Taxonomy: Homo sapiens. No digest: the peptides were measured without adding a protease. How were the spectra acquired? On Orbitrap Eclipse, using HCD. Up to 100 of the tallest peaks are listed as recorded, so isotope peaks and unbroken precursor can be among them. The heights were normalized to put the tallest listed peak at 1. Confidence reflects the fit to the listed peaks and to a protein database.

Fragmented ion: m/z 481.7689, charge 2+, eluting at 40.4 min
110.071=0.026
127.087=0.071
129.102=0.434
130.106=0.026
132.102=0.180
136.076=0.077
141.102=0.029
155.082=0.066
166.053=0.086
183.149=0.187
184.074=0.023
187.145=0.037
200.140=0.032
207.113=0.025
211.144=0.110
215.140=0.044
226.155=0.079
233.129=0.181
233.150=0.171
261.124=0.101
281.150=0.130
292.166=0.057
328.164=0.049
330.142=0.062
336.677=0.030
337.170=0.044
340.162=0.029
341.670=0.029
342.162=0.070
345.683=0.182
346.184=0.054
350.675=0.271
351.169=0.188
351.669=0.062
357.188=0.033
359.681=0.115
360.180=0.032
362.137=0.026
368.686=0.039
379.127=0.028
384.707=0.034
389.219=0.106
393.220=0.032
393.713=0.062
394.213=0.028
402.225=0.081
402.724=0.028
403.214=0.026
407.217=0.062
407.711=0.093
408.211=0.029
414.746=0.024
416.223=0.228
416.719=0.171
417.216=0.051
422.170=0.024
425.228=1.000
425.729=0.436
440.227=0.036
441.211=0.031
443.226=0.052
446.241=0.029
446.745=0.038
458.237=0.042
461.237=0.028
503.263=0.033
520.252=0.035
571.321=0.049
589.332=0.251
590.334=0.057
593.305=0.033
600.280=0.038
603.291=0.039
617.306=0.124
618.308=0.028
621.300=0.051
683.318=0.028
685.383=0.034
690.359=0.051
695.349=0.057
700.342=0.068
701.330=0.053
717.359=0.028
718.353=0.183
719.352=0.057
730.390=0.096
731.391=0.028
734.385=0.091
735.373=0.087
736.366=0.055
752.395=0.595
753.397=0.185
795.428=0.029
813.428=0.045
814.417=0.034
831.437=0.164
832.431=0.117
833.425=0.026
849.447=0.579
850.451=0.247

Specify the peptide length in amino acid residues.
Its length is 9 residues.

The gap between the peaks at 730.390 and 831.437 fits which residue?
gap=101.047; residue=threonine (T); residue mass=101.048

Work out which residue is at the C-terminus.
Leucine or isoleucine, i.e. L/I.

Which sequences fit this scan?
LPYKGGNTL (0.99)

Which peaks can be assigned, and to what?
132.102,y1
233.150,y2
461.237,y5
589.332,y6
752.395,y7
849.447,y8
425.228,y8^2
211.144,b2
730.390,b7
831.437,b8
416.223,b8^2
215.140,y2-18
443.226,y5-18
571.321,y6-18
734.385,y7-18
735.373,y7-17
416.719,y8-17^2
357.188,b7-17^2
813.428,b8-18
814.417,b8-17
407.217,b8-18^2
407.711,b8-17^2
183.149,a2
233.129,int PY-28
261.124,int PY
292.166,int YK
330.142,int GGNT
389.219,int PYK
446.241,int PYKG
503.263,int PYKGG
617.306,int PYKGGN
136.076,immonium Y
408.211,b8-17^2 iso1
425.729,y8^2 iso1
590.334,y6 iso1
618.308,int PYKGGN iso1
731.391,b7 iso1
753.397,y7 iso1
850.451,y8 iso1

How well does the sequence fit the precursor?
The calculated m/z equals 481.7689; accordingly, the error equals 0.0 ppm.